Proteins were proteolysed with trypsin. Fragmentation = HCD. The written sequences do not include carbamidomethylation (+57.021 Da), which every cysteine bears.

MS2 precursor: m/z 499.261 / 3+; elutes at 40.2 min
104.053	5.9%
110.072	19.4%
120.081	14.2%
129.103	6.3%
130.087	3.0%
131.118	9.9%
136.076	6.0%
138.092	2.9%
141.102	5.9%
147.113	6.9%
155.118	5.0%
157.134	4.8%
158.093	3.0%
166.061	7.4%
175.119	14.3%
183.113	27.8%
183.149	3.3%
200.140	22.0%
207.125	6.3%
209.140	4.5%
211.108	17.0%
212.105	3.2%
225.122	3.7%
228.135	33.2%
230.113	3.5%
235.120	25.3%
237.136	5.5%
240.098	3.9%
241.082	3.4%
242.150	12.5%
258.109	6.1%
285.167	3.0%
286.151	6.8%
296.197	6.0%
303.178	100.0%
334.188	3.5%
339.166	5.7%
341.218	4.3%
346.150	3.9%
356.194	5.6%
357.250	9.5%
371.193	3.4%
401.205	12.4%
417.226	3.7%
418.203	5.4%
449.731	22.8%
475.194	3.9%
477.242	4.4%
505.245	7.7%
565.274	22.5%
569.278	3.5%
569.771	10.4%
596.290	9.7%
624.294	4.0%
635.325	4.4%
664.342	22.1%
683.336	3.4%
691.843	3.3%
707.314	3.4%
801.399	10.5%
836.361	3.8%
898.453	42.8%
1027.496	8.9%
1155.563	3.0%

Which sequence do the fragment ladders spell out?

For the precursor at m/z 499.261 in charge state 3+, the neutral mass is 1494.761 Da.

y ladder, read from the C-terminal end, beginning with water plus a proton (19.018):
y1 175.119: +156.101 = R
y2 303.178: +128.059 = Q
y3 418.203: +115.025 = D
y4 565.274: +147.071 = F
y5 664.342: +99.068 = V
y6 801.399: +137.057 = H
y7 898.453: +97.054 = P
y8 1027.496: +129.043 = E
y9 1155.563: +128.067 = Q
From the last y ion to the whole peptide (MH+): 340.21 = an unassigned stretch

Take a proton (1.007) as the start and read the b series from the N-terminus:
b2 228.135: +227.128 = a mass that would fit A + R, or L/I + N, or Q + V
b3 341.218: +113.083 = L/I

Putting the steps together: [227.128 Da]LQEPHVFDQR. This is not a full sequence. L = Leu or Ile.

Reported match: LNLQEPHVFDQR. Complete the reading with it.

227.128 = LN (calculated 227.127)
Total: 1494.758 Da calculated, 1494.761 Da from the precursor.

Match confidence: high, 99%
Fragment matches:
303.178: y2
898.453: y7
228.135: b2
235.120: internal PH
449.731: y7(2+)
565.274: y4
664.342: y5
200.140: a2
110.072: immonium H
211.108: b2-NH3
175.119: y1
120.081: immonium F
242.150: internal LQ
401.205: y6(2+)
801.399: y6
569.771: y9-NH3(2+)
1027.496: y8
505.245: y8-H2O(2+)
286.151: y2-NH3
207.125: internal PH-CO
258.109: internal QE
356.194: internal NLQ
237.136: internal HV
418.203: y3
209.140: internal HV-CO
341.218: b3
240.098: internal QE-H2O
230.113: internal QE-CO
334.188: internal PHV
569.278: y9-H2O(2+)
371.193: internal LQE
683.336: y11-NH3(2+)
691.843: y11(2+)
158.093: y1-NH3
1155.563: y9
285.167: y2-H2O